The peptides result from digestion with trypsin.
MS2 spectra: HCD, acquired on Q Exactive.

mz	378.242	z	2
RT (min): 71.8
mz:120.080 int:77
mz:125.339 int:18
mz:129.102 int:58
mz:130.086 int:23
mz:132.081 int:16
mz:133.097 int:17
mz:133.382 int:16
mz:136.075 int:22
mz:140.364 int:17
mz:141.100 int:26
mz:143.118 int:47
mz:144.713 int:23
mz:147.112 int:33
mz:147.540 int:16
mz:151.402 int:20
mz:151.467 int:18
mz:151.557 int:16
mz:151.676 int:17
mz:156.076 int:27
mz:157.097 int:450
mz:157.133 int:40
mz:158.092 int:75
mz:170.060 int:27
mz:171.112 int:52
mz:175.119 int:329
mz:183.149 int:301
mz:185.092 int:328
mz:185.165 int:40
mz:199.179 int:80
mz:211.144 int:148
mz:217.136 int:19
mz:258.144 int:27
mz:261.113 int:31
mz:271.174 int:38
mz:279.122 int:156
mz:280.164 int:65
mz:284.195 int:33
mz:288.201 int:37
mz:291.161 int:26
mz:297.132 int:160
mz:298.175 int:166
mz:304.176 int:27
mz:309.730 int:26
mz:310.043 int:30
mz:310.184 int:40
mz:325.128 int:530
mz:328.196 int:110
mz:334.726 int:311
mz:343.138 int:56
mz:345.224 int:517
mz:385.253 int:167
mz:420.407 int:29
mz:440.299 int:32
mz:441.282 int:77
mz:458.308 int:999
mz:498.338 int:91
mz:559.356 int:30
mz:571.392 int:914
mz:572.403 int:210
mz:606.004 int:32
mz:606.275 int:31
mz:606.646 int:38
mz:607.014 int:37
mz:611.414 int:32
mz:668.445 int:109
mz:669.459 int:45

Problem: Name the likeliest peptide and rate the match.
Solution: {"SPLLGLR": 0.99}

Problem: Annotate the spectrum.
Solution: 143.12 = int(LG-CO); 157.10 = a2; 158.09 = y1-NH3; 171.11 = int(LG); 175.12 = y1; 183.15 = int(PL-CO); 185.09 = b2; 211.14 = int(PL); 271.17 = y2-NH3; 280.16 = b3-H2O; 284.20 = int(LLG); 288.20 = y2; 298.18 = b3; 328.20 = y3-NH3; 334.73 = y6^2; 345.22 = y3; 440.30 = y4-H2O; 441.28 = y4-NH3; 458.31 = y4; 571.39 = y5; 668.45 = y6